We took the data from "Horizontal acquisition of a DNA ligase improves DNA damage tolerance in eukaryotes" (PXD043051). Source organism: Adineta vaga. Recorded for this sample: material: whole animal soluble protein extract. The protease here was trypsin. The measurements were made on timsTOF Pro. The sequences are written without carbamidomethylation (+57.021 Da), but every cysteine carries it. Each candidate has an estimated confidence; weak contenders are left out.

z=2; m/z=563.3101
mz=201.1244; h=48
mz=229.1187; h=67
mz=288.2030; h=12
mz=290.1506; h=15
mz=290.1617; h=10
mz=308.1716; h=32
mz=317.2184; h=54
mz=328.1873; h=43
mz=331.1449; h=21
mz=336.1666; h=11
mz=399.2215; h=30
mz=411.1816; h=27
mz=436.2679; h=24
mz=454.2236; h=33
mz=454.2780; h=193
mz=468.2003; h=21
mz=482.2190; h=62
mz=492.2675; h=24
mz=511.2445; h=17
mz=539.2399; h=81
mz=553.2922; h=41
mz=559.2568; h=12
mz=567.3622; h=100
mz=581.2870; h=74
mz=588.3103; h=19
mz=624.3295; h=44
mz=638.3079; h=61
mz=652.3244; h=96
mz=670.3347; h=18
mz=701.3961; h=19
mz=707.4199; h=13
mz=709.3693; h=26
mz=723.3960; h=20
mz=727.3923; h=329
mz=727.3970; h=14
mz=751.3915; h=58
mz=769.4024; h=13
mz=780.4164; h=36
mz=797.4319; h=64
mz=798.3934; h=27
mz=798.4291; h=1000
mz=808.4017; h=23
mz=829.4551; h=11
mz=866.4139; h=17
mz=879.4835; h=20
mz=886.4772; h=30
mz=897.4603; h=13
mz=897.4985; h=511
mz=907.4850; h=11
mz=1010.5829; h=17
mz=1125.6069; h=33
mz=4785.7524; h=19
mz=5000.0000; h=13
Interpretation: DLVACIHGLK (confident, 99%)
Mods: only the fixed ones
Molecular formula: C49H84N14O14S
Monoisotopic mass: 1124.6012 Da
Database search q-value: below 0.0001
Residues the ladder does not order: L9-K10
Matched peaks: 201.1244 (a2), 229.1187 (b2), 308.1716 (IHG internal), 317.2184 (y3), 328.1873 (b3), 331.1449 (VAC internal), 399.2215 (b4), 411.1816 (CIH internal), 436.2679 (y4-H2O), 454.2780 (y4), 468.2003 (CIHG internal), 482.2190 (ACIH internal), 559.2568 (b5), 567.3622 (y5), 727.3923 (y6), 798.4291 (y7), 866.4139 (b8), 897.4985 (y8), 1010.5829 (y9), 1125.6069 (precursor)